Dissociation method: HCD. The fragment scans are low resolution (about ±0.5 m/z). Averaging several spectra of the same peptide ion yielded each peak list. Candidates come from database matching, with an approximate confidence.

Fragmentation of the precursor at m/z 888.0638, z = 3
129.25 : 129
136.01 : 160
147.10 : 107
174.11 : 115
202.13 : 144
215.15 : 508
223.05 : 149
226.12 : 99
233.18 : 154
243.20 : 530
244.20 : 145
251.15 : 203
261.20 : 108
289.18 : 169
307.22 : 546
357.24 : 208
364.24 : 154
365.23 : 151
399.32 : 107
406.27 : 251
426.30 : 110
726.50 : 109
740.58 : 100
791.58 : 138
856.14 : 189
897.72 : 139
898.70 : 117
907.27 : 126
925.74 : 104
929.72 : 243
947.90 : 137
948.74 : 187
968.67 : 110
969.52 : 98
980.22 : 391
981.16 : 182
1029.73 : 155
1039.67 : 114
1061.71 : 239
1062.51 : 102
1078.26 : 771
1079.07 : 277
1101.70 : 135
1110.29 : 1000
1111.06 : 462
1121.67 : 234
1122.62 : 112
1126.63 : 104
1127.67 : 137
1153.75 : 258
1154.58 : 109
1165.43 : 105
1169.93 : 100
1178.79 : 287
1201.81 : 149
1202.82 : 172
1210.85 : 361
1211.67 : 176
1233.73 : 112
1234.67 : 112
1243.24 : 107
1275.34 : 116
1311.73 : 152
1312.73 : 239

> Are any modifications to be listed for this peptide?
Yes, list oxidation on M15, carbamidomethylation on C16 and carbamidomethylation on C20.

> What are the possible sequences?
{"IENSPYTFEMREPQM(ox)C(cam)QVVC(cam)K": "90%", "IENSPYTFEM(ox)REPQMC(cam)QVVC(cam)K": "5%"}
The site of the modification is ambiguous.

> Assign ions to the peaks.
1110.29 y17 2+, 307.22 y2, 243.20 b2, 215.15 a2, 980.22 y15 2+, 1210.85 y19 2+, 1178.79 b19 2+, 1153.75 y18 2+, 406.27 y3, 929.72 y14 2+, 1061.71 y16 2+, 357.24 b3, 856.14 y13 2+, 289.18 y2-H2O, 136.01 immonium Y, 791.58 y12 2+, 129.25 y1-H2O, 1275.34 y20 2+, 426.30 b4-H2O, 147.10 y1, 1165.43 y9, 740.58 b12-H2O 2+ or y17 3+

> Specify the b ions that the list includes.
b2, b3 and b19.

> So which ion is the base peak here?
m/z 1110.29 is y17 2+: the last 17 residues (PYTFEMREPQMCQVVCK), charge 2+.